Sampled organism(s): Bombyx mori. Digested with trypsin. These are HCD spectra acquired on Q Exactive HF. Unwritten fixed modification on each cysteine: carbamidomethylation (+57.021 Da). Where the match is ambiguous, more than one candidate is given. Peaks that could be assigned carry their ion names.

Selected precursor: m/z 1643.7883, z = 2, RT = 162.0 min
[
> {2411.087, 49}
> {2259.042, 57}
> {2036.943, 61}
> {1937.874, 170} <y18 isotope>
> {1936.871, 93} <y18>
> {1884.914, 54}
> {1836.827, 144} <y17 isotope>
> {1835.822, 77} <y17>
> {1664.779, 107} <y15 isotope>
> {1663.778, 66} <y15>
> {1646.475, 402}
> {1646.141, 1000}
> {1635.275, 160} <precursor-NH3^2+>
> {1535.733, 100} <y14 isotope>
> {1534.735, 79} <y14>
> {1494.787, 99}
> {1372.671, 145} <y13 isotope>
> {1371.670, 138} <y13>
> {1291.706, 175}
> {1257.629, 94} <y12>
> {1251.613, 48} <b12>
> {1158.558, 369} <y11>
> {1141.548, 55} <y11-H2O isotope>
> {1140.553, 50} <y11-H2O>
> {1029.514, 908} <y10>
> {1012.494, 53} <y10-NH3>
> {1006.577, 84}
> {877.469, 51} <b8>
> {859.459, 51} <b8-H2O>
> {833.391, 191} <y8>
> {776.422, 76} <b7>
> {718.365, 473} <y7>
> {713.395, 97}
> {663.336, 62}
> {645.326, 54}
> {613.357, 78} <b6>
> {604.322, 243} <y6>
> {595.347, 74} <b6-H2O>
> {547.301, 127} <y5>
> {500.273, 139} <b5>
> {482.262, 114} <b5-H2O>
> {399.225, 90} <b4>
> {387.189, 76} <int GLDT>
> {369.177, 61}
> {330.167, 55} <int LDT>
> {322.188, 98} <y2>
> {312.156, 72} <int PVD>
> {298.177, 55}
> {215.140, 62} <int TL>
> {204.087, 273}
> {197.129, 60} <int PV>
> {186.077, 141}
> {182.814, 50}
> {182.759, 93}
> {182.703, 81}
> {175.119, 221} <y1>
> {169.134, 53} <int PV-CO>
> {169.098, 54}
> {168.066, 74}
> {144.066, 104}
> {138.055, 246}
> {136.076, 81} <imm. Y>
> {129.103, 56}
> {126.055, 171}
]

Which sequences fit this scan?
LGLDTLYTGTTDVTGDEYNVEPVDNGPGAFR (confidence 0.99)

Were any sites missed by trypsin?
No.

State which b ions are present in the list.
b4, b5, b6, b7, b8 and b12.

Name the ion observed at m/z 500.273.
The ion b5 gives the peak at m/z 500.273; it corresponds to the first 5 residues (LGLDT), charge 1+.